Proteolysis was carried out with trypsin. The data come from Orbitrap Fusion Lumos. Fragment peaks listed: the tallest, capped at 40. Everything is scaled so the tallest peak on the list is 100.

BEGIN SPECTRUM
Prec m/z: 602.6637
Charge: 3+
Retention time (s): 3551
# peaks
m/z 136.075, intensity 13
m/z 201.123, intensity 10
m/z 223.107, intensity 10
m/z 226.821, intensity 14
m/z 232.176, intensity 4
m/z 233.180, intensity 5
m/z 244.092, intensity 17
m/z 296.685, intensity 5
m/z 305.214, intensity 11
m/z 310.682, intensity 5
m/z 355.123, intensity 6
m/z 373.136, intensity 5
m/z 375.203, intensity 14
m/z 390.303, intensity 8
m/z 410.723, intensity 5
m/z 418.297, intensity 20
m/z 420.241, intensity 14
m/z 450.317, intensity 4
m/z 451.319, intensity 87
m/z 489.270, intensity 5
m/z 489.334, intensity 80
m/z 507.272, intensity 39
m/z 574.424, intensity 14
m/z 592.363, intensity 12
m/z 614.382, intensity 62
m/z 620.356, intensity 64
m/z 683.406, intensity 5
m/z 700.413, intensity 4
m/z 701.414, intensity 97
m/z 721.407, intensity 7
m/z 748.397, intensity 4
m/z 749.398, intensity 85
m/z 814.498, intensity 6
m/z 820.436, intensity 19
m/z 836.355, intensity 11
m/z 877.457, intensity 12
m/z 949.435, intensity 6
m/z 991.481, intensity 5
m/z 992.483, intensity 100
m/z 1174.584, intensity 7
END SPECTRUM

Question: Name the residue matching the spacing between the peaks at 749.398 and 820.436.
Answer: The match is alanine (A): gap 71.038, residue mass 71.037.

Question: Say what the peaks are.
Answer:
136.075 imm. Y
201.123 int(SI)
244.092 int(AGD)
305.214 intact tag
373.136 int(EAGD)
420.241 b1
451.319 y1
507.272 b2
592.363 a3
614.382 y2
620.356 b3
683.406 y3-H2O
701.414 y3
721.407 a4
749.398 b4
814.498 y4
820.436 b5
877.457 b6
992.483 b7
1174.584 b9-H2O

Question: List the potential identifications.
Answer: (tmtpro)-DSIEAGDISYK(tmtpro)
Confidence in the match: 99%
Not ruled out: none

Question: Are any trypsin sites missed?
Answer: None were missed.

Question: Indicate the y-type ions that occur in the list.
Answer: y1, y2, y3 and y4.